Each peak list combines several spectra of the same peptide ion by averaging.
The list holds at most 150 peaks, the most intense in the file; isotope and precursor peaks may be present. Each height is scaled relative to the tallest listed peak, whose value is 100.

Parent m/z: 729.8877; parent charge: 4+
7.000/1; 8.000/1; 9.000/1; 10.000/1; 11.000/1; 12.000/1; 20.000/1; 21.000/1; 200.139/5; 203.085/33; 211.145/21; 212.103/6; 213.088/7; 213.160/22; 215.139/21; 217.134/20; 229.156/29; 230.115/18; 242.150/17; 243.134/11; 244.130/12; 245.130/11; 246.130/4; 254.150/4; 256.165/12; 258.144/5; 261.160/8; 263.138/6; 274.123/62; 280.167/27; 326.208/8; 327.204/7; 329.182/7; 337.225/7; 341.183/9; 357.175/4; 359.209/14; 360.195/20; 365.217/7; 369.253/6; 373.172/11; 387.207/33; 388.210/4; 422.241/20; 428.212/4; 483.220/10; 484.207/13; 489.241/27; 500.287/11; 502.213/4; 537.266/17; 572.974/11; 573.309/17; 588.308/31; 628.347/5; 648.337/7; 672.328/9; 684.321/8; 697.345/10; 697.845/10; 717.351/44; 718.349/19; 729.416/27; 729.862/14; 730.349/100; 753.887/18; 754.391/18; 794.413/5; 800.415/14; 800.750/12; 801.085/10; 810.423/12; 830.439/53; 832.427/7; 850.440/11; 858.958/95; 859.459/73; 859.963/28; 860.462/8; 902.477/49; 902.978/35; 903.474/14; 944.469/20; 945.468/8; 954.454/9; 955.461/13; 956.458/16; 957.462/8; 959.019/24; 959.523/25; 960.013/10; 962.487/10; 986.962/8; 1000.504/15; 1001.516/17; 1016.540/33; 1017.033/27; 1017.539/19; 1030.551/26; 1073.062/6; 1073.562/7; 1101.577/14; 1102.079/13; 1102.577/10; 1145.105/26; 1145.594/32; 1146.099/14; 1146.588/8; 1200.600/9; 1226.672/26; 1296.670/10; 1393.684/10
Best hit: MAALIQSGLDLSPIITHRFSIDDFQK
Conf.: very high, 99%
PTMs: none
Molecular formula: C131H210N34O39S
Theoretical neutral mass: 2915.5215 Da
Share of listed intensity explained: 56%
Cleavages seen: 16 of 25
From protein: L-threonine 3-dehydrogenase (tdh, P07913)
Protein positions: 298-323
Annotated peaks: b2 = 203.085, internal PI = 211.145, internal IT = 215.139, internal IQ = 242.150, a3 = 246.130, internal AAL = 256.165, y2-NH3 = 258.144, b3 = 274.123, internal IQS = 329.182, a4 = 359.209, internal AALI = 369.253, internal SGLD = 373.172, b4 = 387.207, b4 M+1 = 388.210, y3 = 422.241, b5 = 500.287, y4 = 537.266, y14 3+ = 572.974, y14 3+ M+1 = 573.309, b6 = 628.347, y11 2+ = 697.345, y11 2+ M+1 = 697.845, y12 2+ = 753.887, y12 2+ M+1 = 754.391, y13 2+ = 810.423, b23 3+ = 832.427, y14-NH3 2+ = 850.440, y14 2+ = 858.958, y14 2+ M+1 = 859.459, y14 2+ M+2 = 859.963, y14 2+ M+3 = 860.462, y15 2+ = 902.477, y15 2+ M+1 = 902.978, y15 2+ M+2 = 903.474, y16 2+ = 959.019, y16 2+ M+1 = 959.523, y16 2+ M+2 = 960.013, b10 = 1000.504, b10 M+1 = 1001.516, y17 2+ = 1016.540, y17 2+ M+1 = 1017.033, y17 2+ M+2 = 1017.539, y18 2+ = 1073.062, y18 2+ M+1 = 1073.562, y19 2+ = 1101.577, y19 2+ M+1 = 1102.079, y19 2+ M+2 = 1102.577, y20 2+ = 1145.105, y20 2+ M+1 = 1145.594, y20 2+ M+2 = 1146.099, y20 2+ M+3 = 1146.588, b12 = 1200.600, y11 = 1393.684

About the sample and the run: Biological source: Escherichia coli. These are HCD spectra.